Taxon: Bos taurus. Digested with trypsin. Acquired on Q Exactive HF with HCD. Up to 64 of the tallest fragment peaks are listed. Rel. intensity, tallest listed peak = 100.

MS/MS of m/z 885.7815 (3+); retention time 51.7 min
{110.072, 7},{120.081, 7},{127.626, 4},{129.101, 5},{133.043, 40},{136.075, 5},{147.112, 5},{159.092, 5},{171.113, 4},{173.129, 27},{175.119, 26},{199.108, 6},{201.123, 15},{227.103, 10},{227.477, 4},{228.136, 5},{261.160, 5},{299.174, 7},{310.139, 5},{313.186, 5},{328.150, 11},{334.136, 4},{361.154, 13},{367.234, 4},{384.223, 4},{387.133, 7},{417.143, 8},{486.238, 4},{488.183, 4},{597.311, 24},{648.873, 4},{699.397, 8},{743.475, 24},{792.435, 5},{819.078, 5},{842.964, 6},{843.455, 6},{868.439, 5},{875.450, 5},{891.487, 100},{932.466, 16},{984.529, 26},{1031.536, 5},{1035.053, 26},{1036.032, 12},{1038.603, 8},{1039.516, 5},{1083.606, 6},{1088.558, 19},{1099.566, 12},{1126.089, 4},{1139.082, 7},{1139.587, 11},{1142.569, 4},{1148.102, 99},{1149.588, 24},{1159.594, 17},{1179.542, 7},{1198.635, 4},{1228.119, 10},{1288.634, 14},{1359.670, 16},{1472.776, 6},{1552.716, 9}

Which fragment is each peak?
175.119: y1 +R; 743.475: y7; 1083.606: y10 +PQD; 648.873: y12++ +GR; 699.397: y13++ +T; 792.435: y14++ +W; 842.964: y15++ +T; 891.487: y16++ +P; 984.529: y17++ +W; 1035.053: y18++ +T; 1099.566: y19++ +E; 1148.102: y20++ +P; 1228.119: y21++ +C[Carbamidomethyl]; 819.078: y21+++; 201.123: b2 +SL; 361.154: b3 +C[Carbamidomethyl]; 1139.082: y20-H2O++; 1139.587: y20-NH3++; 173.129: a2; 171.113: int PT-CO; 199.108: int PT; 227.103: int PE; 310.139: int PET-H2O; 328.150: int PET; 387.133: int C[Carbamidomethyl]PE; 486.238: int TWPT; 488.183: int C[Carbamidomethyl]PET; 133.043: imm(C(cam)); 159.092: imm(W)

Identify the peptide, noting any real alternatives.
#1 SLC[Carbamidomethyl]PETWPTWTGRPQDGVTVLVR - high